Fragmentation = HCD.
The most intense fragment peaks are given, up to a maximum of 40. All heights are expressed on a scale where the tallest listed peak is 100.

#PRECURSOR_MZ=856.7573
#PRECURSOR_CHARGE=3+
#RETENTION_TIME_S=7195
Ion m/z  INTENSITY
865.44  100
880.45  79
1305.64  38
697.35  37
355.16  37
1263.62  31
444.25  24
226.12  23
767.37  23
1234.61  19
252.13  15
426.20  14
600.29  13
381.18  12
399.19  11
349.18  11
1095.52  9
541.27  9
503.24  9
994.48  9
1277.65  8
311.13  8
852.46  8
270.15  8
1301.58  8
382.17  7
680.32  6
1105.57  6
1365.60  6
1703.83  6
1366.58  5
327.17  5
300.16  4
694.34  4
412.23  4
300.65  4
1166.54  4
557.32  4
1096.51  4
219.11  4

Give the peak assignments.
226.12 = internal PQ | 252.13 = internal PAT-H2O | 270.15 = internal PAT | 300.65 = y5++ | 349.18 = y6++ | 355.16 = internal PQE | 399.19 = internal PATE | 412.23 = b4 | 426.20 = internal PQEA | 503.24 = y4 | 541.27 = b5 | 600.29 = y5 | 680.32 = y6-NH3 | 694.34 = internal PELPQE | 697.35 = y6 | 767.37 = b7 | 852.46 = a8 | 865.44 = y8 | 880.45 = b8 | 994.48 = y9 | 1095.52 = y10 | 1105.57 = b10 | 1234.61 = b11 | 1263.62 = y12 | 1277.65 = a12 | 1305.64 = b12 | 1703.83 = b16

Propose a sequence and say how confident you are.
(+42.01)-AAAREPELPQEAPATEPAPPPAC(+57.02)R
Reliability: 99%

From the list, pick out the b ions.
b4, b5, b7, b8, b10, b11, b12 and b16.